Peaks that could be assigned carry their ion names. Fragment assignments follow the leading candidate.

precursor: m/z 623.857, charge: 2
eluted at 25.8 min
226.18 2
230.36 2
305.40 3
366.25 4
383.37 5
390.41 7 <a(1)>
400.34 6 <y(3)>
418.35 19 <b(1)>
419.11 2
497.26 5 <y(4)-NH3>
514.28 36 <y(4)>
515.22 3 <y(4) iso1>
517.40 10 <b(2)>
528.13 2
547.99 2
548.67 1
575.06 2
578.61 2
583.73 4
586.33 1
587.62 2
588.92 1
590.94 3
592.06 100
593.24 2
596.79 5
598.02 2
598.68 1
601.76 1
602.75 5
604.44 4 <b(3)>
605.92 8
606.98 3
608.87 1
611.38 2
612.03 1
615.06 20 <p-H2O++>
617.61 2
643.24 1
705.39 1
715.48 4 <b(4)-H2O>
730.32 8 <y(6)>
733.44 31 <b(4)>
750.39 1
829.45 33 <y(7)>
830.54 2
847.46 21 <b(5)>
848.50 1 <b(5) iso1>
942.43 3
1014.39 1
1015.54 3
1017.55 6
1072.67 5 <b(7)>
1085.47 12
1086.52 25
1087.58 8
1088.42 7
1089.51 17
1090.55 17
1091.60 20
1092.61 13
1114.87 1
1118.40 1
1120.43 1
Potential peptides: {"[TMTpro]-IVSENPQR": "99%"}
Modified residues: a TMTpro tag on the N-terminus
Elemental formula: C47[13C]7H92N14[15N]2O17
Matched intensity: 40%
Bond coverage: 6 of 7
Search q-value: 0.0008
Protein match: Malonate--CoA ligase ACSF3, mitochondrial (ACSF3, Q4G176)
Position in protein: 389-396
Protein's organism: Homo sapiens
Measured neutral mass: 1245.699 Da

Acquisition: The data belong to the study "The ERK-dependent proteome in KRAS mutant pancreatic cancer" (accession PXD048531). Taxon: Homo sapiens. Sample details: material: cultured cells; health: pancreatic ductal adenocarcinoma (KRAS mutant); extract: total peptides (global proteome); multiplexed conditions: SCH772984 1 uM vs vehicle (DMSO), 1 h and 24 h; fraction: 15. Digestion of the proteins employed trypsin. The measurements used Orbitrap Fusion Lumos as the mass spectrometer and CID for fragmentation. MS2 resolution: low (0.5 m/z tolerance).